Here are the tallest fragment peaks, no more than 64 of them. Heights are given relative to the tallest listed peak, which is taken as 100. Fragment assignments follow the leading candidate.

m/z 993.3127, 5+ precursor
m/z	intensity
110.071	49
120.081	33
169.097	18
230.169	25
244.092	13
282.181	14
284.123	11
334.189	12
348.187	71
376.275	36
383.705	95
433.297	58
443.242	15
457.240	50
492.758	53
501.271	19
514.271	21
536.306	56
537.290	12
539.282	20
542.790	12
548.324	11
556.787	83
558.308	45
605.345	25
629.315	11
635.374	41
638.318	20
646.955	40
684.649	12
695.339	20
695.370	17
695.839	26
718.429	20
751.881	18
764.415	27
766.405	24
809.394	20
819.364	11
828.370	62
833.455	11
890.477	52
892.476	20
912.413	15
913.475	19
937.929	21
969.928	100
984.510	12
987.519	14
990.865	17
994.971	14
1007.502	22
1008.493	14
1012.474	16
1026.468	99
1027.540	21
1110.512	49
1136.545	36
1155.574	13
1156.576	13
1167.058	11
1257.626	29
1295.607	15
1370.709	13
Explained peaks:
y1	376.275
y2	433.297
b4	558.308
b5	695.370
b5^2	348.187
b6	766.405
b6^2	383.705
b7	913.475
b7^2	457.240
b8	984.510
b8^2	492.758
b9^2	556.787
b10^2	638.318
b11^2	695.339
b12^2	751.881
b13^2	809.394
b10-H2O	1257.626
b10-H2O^2	629.315
internal DQ	244.092
immonium H	110.071
immonium F	120.081
cleaved tag	230.169
b11^2+i	695.839
Putative peptide: (tmt)-EGAAHAFAQYNLDQFTPVK(tmt)IEGYEDQVLITEHGDLGNGK(tmt) [90%]
Precursor error: -3.5 ppm; Explained intensity: 44%; Cleavages seen: 12 of 38; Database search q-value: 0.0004; Source protein: F-actin-capping protein subunit alpha-2 (Capza2, P47754); Taxon: Mus musculus; Observed mass: 4961.527 Da; Order taken from the database: E1-A4, Q14-N37
Probable co-eluting peptide: (tmt)-AHC(cam)LSEVEHDTM(ox)PADLPAIAADFVEDQEVC(cam)K(tmt)/4 at m/z 993.72, with y2 536.306, y3 635.374, y4 764.415, y5 892.476, y6 1007.502, y7 1136.545

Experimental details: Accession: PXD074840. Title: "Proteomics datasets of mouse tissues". The sample under study is from Mus musculus. Sample conditions: strain: C57BL/6N; sex: male and female mixed in TMT set. Protein digestion was performed with trypsin. Fragmentation by HCD; spectra measured on Orbitrap Exploris 240.